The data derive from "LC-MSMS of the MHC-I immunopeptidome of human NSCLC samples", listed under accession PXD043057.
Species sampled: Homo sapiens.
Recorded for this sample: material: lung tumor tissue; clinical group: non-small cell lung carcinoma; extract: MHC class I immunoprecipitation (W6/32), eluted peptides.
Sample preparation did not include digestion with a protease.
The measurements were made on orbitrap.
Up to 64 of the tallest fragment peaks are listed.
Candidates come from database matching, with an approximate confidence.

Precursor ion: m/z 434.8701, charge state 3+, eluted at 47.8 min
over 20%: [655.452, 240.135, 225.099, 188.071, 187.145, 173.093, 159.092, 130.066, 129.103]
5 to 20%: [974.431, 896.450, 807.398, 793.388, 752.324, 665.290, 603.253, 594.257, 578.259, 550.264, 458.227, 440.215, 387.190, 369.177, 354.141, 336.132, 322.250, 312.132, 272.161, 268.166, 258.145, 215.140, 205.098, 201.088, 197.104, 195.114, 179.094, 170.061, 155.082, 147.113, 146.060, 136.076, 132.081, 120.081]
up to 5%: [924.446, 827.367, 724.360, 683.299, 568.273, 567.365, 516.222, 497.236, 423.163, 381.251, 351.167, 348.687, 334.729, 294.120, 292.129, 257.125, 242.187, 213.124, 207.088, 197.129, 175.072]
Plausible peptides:
1. AEKELESHSSW [very strong]
Mods: none; Precursor mass error: -0.2 ppm; Protein match: Stromal interaction molecule 1 (STIM1, Q13586); Residues: 331-341; Protein's organism: Homo sapiens; Neutral mass: 1301.588 Da; Stretches of unproven order: A1-E2, L5-E6
Peak annotations: immonium W = 159.092; a2 = 173.093; b2 = 201.088; y1 = 205.098; y2 = 292.129; SHS-H2O internal = 294.120; SHS internal = 312.132; ESH-H2O internal = 336.132; ESH internal = 354.141; EKE-H2O internal = 369.177; EKE internal = 387.190; b4-H2O = 440.215; b4 = 458.227; b9-H2O^2 = 497.236; y4 = 516.222; y5 = 603.253; y7-H2O = 827.367; a8 = 896.450; b8 = 924.446; y8 = 974.431